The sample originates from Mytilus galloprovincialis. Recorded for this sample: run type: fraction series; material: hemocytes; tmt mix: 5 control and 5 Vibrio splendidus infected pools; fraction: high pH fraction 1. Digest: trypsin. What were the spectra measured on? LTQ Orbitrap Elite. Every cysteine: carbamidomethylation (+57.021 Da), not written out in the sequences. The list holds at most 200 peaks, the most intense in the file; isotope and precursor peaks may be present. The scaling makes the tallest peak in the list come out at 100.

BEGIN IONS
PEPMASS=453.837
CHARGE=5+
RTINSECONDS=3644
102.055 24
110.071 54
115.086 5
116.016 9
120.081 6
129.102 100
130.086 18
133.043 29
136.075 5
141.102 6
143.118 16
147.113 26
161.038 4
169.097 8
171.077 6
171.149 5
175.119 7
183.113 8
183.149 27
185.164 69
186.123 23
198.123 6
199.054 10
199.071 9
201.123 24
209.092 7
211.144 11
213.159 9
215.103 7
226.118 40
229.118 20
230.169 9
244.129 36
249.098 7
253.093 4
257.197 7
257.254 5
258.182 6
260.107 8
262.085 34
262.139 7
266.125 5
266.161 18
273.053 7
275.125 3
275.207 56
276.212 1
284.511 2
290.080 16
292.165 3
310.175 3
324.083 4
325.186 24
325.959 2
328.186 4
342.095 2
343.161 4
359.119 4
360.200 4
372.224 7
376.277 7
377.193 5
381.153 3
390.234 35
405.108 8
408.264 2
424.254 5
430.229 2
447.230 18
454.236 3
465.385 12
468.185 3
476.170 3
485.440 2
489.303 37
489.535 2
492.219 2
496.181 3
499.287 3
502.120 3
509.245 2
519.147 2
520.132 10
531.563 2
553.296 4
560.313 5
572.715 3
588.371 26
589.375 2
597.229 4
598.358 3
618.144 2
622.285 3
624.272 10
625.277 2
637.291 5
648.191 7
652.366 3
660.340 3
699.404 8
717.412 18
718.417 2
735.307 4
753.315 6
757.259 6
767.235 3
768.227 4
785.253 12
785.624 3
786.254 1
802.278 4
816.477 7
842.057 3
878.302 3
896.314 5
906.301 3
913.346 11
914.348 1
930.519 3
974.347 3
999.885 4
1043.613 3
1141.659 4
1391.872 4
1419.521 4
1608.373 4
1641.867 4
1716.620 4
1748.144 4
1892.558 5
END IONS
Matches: {"IVCEDDQHKPINVEVVDKK": "99%"}
Modifications: only the fixed ones
Chemical formula: C97H161N27O33S
Bond coverage: 10 of 18
Observed mass: 2264.149 Da
Interpreted peaks: 147.113 [y1] | 275.207 [y2] | 390.234 [y3] | 489.303 [y4] | 588.371 [y5] | 717.412 [y6] | 816.477 [y7] | 930.519 [y8] | 1043.613 [y9] | 213.159 [b2] | 129.102 [y1-H2O] | 130.086 [y1-NH3] | 257.197 [y2-H2O] | 258.182 [y2-NH3] | 372.224 [y3-H2O] | 699.404 [y6-H2O] | 185.164 [a2] | 310.175 [internal VEV-H2O] | 325.186 [internal PIN] | 328.186 [internal VEV] | 343.161 [internal NVE] | 359.119 [internal DDQ] | 381.153 [internal DQH] | 405.108 [internal CED] | 424.254 [internal PINV] | 496.181 [internal DDQH] | 509.245 [internal DQHK] | 520.132 [internal CEDD] | 553.296 [internal PINVE] | 652.366 [internal PINVEV] | 102.055 [imm(E)] | 110.071 [imm(H)] | 133.043 [imm(C(cam))] | 276.212 [y2 iso1] | 589.375 [y5 iso1] | 718.417 [y6 iso1]